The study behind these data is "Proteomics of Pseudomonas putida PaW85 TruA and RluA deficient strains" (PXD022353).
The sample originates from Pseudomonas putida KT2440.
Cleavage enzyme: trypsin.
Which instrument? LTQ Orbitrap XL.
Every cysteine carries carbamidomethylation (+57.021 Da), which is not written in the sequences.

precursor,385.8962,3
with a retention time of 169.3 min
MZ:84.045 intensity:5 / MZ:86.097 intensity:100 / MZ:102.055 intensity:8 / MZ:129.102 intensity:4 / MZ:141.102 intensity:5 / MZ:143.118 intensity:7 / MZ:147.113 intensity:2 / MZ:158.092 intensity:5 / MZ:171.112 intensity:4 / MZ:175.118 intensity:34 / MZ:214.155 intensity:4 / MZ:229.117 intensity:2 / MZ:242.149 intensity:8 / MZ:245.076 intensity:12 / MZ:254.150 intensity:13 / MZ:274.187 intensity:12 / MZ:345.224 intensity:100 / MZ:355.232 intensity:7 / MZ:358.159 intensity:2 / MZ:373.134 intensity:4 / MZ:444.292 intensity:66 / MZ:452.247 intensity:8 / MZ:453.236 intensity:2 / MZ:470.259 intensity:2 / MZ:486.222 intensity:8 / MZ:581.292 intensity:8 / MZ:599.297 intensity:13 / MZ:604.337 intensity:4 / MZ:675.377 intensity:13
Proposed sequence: QLIDELVAVR (almost certain)
Elemental formula: C51H90N14O16 | Mass error: +0.7 ppm | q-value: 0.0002 | Organism: Pseudomonas putida | Observed mass: 1154.667 Da
Annotated peaks:
m/z 86.10: L/I immonium
m/z 345.22: y3+
m/z 444.29: y4+
m/z 175.12: y1+
m/z 599.30: b5+
m/z 245.08: internal-DE
m/z 274.19: y2+
m/z 102.06: E immonium
m/z 242.15: b2+
m/z 581.29: b5-H2O+
m/z 452.25: b4-H2O+
m/z 143.12: internal-VA-CO
m/z 355.23: b3+
m/z 84.05: E-H2O immonium
m/z 158.09: y1-NH3+
m/z 171.11: internal-VA
m/z 214.16: a2+
m/z 358.16: internal-IDE
m/z 453.24: b4-NH3+
m/z 470.26: b4+
m/z 229.12: internal-ID